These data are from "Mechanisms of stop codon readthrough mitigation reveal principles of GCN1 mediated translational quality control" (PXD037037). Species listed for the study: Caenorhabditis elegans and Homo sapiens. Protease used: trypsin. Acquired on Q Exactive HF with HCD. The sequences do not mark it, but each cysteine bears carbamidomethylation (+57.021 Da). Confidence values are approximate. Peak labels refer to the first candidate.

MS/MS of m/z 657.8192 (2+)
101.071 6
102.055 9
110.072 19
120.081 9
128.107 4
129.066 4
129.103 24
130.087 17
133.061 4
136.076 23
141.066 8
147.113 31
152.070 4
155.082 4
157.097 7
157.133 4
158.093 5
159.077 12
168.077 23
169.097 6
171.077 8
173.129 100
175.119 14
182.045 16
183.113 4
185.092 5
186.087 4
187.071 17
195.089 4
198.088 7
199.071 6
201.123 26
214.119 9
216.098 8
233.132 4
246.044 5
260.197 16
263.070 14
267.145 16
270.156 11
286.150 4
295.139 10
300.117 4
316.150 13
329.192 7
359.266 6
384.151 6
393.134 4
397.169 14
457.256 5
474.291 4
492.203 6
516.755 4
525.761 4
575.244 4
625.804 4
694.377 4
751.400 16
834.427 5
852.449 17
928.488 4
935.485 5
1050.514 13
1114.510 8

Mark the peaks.
y1 +K at 147.11, y2 +I at 260.20, y3 +V at 359.27, y4 +D at 474.29, y6 +GY at 694.38, y7 +G at 751.40, y8 +T at 852.45, y10 +DM[+15.9949] at 1114.51, b2 +SI at 201.12, b3 +D at 316.15, y1-H2O at 129.10, y1-NH3 at 130.09, y9-CH4SO at 935.49, y10-CH4SO at 1050.51, b2-H2O at 183.11, a2 at 173.13, internal TG-H2O at 141.07, internal TG at 159.08, internal TGG-H2O at 198.09, internal TGG at 216.10, internal DM[+15.9949] at 263.07, imm Y at 136.08

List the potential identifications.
{"SIDM[+15.9949]TGGYDVIK": "99%"}

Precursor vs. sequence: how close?
A theoretical m/z of 657.8159 puts the error at +5.0 ppm.

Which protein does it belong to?
3-dehydrosphinganine reductase (CELE_Y37E11AM.3, U4PBL3, Caenorhabditis elegans), residues 99 to 110.